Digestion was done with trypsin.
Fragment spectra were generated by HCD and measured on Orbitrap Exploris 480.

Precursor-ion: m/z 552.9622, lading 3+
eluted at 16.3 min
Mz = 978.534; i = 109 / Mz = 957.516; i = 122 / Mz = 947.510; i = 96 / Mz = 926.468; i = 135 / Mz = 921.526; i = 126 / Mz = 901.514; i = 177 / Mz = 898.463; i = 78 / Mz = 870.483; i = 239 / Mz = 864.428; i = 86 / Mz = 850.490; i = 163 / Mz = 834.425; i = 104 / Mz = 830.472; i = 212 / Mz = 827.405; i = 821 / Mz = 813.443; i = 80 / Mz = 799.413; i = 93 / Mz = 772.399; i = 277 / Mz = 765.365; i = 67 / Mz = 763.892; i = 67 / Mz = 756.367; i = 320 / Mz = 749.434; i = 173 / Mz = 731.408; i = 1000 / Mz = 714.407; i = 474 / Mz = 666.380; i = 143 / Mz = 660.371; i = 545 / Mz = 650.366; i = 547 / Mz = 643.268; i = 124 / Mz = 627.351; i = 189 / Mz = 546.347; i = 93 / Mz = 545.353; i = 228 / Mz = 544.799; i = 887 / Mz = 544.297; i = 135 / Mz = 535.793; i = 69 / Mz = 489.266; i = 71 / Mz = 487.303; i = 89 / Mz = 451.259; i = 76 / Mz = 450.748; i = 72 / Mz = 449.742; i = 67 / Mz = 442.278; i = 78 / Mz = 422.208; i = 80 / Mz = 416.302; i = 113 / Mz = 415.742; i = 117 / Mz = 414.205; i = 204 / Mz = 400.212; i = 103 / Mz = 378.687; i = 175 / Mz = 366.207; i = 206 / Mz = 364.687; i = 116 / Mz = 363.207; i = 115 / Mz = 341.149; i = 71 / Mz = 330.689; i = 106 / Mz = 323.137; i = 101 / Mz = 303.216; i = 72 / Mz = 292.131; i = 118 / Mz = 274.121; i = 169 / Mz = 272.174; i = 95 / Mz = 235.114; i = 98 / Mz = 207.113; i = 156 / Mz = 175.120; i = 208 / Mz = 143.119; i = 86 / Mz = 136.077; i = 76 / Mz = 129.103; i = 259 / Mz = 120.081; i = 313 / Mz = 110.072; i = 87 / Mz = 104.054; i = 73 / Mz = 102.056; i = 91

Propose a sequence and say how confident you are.
IGDRNAEAVADELKR
Probability correct: 99%
Other contenders: none found

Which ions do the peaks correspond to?
imm E = 102.06; a2 = 143.12; y1 = 175.12; y2 = 303.22; y5++ = 330.69; y6++ = 366.21; b7++ = 378.69; b8++ = 414.21; y7++ = 415.74; y3 = 416.30; y8++ = 451.26; y5 = 660.37; y6 = 731.41; b7 = 756.37; y14-NH3++ = 763.89; y14++ = 772.40; a8 = 799.41; y7-NH3 = 813.44; b8 = 827.41; y7 = 830.47; y8 = 901.51; b9 = 926.47
Apparently also in the isolation window: FSGVSGQGLPR (2+, m/z 552.80): y2 = 272.17; b3 = 292.13; y4 = 442.28; y9 = 870.48; y10 = 957.52